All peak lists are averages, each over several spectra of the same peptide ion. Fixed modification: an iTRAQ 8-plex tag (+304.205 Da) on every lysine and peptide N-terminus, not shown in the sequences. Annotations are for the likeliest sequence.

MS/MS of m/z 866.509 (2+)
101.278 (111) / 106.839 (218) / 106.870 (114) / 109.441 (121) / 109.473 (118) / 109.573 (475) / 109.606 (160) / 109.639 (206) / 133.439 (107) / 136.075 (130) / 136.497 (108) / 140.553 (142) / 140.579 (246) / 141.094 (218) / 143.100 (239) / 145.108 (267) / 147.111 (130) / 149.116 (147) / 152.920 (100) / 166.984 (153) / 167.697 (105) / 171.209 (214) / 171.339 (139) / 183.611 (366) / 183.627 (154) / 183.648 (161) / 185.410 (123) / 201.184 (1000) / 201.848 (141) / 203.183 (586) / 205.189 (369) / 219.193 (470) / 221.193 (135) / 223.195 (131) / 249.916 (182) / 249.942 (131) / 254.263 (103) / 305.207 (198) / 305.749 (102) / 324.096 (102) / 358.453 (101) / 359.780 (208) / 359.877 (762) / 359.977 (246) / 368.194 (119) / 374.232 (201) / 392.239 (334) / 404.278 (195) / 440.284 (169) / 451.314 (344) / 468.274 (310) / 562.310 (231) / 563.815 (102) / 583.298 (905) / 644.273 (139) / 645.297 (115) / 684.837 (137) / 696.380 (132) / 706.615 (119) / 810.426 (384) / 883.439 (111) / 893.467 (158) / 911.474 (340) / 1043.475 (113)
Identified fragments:
m/z 583.30: b2
m/z 810.43: b4
m/z 451.31: y1
m/z 911.47: b5
m/z 468.27: b1
m/z 305.21: cleaved tag
m/z 440.28: a1
m/z 893.47: b5-H2O
m/z 696.38: b3
m/z 136.08: imm Y
Possible peptides:
  YDLNTVISAK, probability 0.99
PTMs: only the fixed ones; Backbone bonds with an ion: 6 of 9; Residues the ladder does not order: V6-A9

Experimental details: Sample species: Arabidopsis thaliana. Method used for fragmentation: HCD.